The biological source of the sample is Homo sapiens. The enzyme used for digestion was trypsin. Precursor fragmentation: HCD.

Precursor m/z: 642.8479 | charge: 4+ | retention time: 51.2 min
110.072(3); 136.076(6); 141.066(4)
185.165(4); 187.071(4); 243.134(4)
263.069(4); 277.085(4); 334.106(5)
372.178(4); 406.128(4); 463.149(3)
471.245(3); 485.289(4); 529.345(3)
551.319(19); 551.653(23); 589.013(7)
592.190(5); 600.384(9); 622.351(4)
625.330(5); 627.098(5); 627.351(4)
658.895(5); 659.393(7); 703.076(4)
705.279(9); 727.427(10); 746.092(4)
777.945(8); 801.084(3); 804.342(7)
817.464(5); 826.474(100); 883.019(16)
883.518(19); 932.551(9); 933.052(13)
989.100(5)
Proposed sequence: ADM[Oxidation]EELVIPTHVRAQYVALLQR, 99%
Mods: oxidation on M3 | Intensity explained: 90% | Observed mass: 2567.362 Da | Residues the ladder does not order: A1-D2, V12-V17, L19-R22
Labelled peaks: y4 529.345, y5 600.384, y11^2 658.895, y12^2 727.427, y12^3 485.289, y13^2 777.945, y14^2 826.474, y14^3 551.319, y15^2 883.019, y15^3 589.013, y16^2 932.551, y17^2 989.100, b2 187.071, b3 334.106, b4 463.149, b5 592.190, b6 705.279, b7 804.342, y14-18^2 817.464, internal-EL 243.134, internal-DM[Oxidation] 263.069, internal-M[Oxidation]E 277.085, internal-EEL 372.178, internal-M[Oxidation]EE 406.128, internal-EELV 471.245, immonium H 110.072, immonium Y 136.076, y14^3 M+1 551.653, y11^2 M+1 659.393, y15^2 M+1 883.518, y16^2 M+1 933.052